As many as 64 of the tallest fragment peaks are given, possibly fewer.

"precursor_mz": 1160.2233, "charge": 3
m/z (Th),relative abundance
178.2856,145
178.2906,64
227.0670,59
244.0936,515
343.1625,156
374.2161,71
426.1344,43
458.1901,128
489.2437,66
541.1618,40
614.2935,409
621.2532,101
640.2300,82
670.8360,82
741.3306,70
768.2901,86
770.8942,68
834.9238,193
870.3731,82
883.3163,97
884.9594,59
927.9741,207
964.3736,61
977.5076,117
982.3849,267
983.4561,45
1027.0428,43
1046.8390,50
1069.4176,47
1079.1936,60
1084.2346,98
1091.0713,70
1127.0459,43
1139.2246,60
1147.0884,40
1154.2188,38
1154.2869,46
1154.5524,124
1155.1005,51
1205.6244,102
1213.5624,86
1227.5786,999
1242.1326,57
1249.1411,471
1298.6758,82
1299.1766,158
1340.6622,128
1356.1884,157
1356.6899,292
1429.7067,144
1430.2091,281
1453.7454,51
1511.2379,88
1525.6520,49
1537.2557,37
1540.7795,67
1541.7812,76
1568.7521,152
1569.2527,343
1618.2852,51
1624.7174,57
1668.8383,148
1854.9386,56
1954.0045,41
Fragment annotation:
| m/z | ion |
|---|---|
| 374.2161 | y3 +ANR[Methyl] |
| 489.2437 | y4 +D |
| 741.3306 | y6 +HD |
| 870.3731 | y7 +E |
| 983.4561 | y8 +L |
| 1227.5786 | y10 +PF |
| 614.2935 | y10++ |
| 1340.6622 | y11 +I |
| 670.8360 | y11++ |
| 1453.7454 | y12 +L |
| 1540.7795 | y13 +S |
| 770.8942 | y13++ |
| 1668.8383 | y15 +GA |
| 834.9238 | y15++ |
| 1854.9386 | y17 +SV |
| 927.9741 | y17++ |
| 1954.0045 | y18 +V |
| 977.5076 | y18++ |
| 1027.0428 | y19++ +V |
| 1091.0713 | y20++ +Q |
| 1155.1005 | y21++ +Q |
| 1205.6244 | y22++ +T |
| 1249.1411 | y23++ +S |
| 1298.6758 | y24++ +V |
| 1356.1884 | y25++ +D |
| 1429.7067 | y26++ +M[Oxidation] |
| 1511.2379 | y27++ +Y |
| 1568.7521 | y28++ +D |
| 1618.2852 | y29++ +V |
| 1079.1936 | y29+++ |
| 244.0936 | b2 +DQ |
| 343.1625 | b3 +V |
| 458.1901 | b4 +D |
| 621.2532 | b5 +Y |
| 768.2901 | b6 +M[Oxidation] |
| 883.3163 | b7 +D |
| 982.3849 | b8 +V |
| 1069.4176 | b9 +S |
| 1525.6520 | b13 |
| 1624.7174 | b14 +V |
| 227.0670 | b2-NH3 |
| 964.3736 | b8-H2O |
| 1154.2188 | parent-H2O+++ |
| 1154.5524 | parent-NH3+++ |
| 426.1344 | internal DYM[Oxidation] |
| 541.1618 | internal DYM[Oxidation]D |
| 1299.1766 | y24++ isotope |
| 1356.6899 | y25++ isotope |
| 1430.2091 | y26++ isotope |
| 1541.7812 | y13 isotope |
| 1569.2527 | y28++ isotope |
Likeliest peptide: DQVDYM[Oxidation]DVSTQQVVSVGASLIPFLEHDDANR[Methyl] (confidence 60%); or DQVDYM[Oxidation]DVSTQQVVSVGASLIPFLEHDD[Methyl]ANR (confidence 25%)
Positional isomers that this scan does not fully resolve.

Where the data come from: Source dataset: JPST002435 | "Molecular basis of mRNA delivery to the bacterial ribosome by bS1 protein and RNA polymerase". Sampled organism(s): Escherichia coli. Sample conditions: fraction: peptide SEC fraction 6. Peptides were generated by digestion with trypsin. The instrument was Orbitrap Fusion Lumos, and the fragmentation method was HCD.